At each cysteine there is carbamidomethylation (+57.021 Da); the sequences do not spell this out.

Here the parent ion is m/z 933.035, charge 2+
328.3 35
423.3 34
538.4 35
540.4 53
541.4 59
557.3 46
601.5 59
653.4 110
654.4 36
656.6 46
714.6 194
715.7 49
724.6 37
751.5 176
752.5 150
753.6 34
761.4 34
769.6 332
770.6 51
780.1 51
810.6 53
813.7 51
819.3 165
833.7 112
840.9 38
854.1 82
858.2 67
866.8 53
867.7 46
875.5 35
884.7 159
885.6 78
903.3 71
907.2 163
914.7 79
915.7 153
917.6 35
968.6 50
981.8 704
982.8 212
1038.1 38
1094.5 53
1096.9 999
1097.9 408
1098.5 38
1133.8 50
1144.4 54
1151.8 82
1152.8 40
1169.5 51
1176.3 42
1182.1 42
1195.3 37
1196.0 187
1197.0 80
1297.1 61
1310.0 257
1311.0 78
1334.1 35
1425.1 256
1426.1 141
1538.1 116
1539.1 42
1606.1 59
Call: EVVLDNVDPAVLDLIIK (firm, 99%)
PTMs: none | Bond coverage: 11 of 16 | Residues the ladder does not order: E1-V2, P9-A10, D13-I15, I16-K17
Matched peaks:
328.3 35 b3
423.3 34 unknown
538.4 35 b5-H2O
540.4 53 unknown
541.4 59 unknown
557.3 46 unknown
601.5 59 y5
653.4 110 b6-NH3
654.4 36 b6-NH3 isotope
656.6 46 unknown
714.6 194 y6
715.7 49 y6 isotope
724.6 37 unknown
751.5 176 b7-H2O
752.5 150 unknown
753.6 34 unknown
761.4 34 unknown
769.6 332 b7
770.6 51 b7 isotope
780.1 51 unknown
810.6 53 unknown
813.7 51 y7
819.3 165 y15²⁺
833.7 112 unknown
840.9 38 unknown
854.1 82 unknown
858.2 67 unknown
866.8 53 y8-H2O
867.7 46 unknown
875.5 35 unknown
884.7 159 b8
885.6 78 b8 isotope
903.3 71 unknown
907.2 163 unknown
914.7 79 unknown
915.7 153 unknown
917.6 35 unknown
968.6 50 unknown
981.8 704 y9
982.8 212 y9 isotope
1038.1 38 unknown
1094.5 53 unknown
1096.9 999 y10
1097.9 408 y10 isotope
1098.5 38 unknown
1133.8 50 b11-H2O
1144.4 54 unknown
1151.8 82 b11
1152.8 40 b11 isotope
1169.5 51 unknown
1176.3 42 unknown
1182.1 42 unknown
1195.3 37 unknown
1196.0 187 y11
1197.0 80 y11 isotope
1297.1 61 unknown
1310.0 257 y12
1311.0 78 y12 isotope
1334.1 35 unknown
1425.1 256 y13
1426.1 141 y13 isotope
1538.1 116 y14
1539.1 42 y14 isotope
1606.1 59 b15

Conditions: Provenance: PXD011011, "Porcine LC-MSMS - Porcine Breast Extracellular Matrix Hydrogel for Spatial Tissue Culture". In terms of species, the sample is from Sus scrofa domesticus. Proteomic characterisation of the extracellular matrix extracted from decellularised porcine breast fatty tissue, used to make hydrogels and porous scaffolds for spatial culture of human breast cells. Decellularisation with detergents (conventional method versus a modified method) was followed by protein extraction with a urea/thiourea gradient and LC-MS/MS identification. Breast fatty tissue homogenised, defatted, decellularised with Triton X-100 or CHAPSO plus lipase, lyophilised; ECM proteins extracted with NaCl and urea/thiourea gradient, pooled, dialysed; LC-MS/MS on LTQ Orbitrap Elite. Recorded for this sample: material: decellularized breast fatty tissue extracellular matrix. The protein sample was treated with trypsin for digestion. Note that the instrument was LTQ Orbitrap Elite. MS2 resolution: low (0.5 m/z tolerance).